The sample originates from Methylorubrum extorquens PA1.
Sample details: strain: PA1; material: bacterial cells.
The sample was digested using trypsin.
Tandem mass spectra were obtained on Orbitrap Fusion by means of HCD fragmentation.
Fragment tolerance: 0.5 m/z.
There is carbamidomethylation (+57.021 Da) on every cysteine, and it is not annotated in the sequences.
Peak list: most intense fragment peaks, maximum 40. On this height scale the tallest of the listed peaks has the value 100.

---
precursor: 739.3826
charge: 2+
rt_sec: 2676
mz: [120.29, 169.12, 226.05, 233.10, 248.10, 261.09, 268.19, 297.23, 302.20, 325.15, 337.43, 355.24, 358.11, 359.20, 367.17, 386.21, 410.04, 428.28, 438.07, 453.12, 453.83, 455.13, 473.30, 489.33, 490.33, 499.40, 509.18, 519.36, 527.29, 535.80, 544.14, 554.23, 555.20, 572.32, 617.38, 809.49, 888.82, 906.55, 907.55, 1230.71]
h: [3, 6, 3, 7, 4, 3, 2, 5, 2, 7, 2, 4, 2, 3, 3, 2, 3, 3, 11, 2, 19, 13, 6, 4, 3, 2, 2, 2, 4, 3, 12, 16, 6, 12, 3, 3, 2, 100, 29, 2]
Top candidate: SCGPAVPPAVNPGVR (strong, 90%)
Modifications: only the fixed ones
Precursor mass error: -0.1 ppm
Bonds covered: 5 of 14
Observed mass: 1476.751 Da
Order not shown by the fragments: S1-C2, G3-A5, P8-N11, P12-R15
Fragment matches:
m/z 906.55: y_9
m/z 907.55: y_9 iso1
m/z 453.83: y_9 2+
m/z 554.23: b_6-H2O
m/z 455.13: b_5-H2O
m/z 572.32: b_6
m/z 544.14: a_6
m/z 473.30: b_5
m/z 248.10: b_2
m/z 809.49: y_8
m/z 428.28: y_4
m/z 1230.71: y_13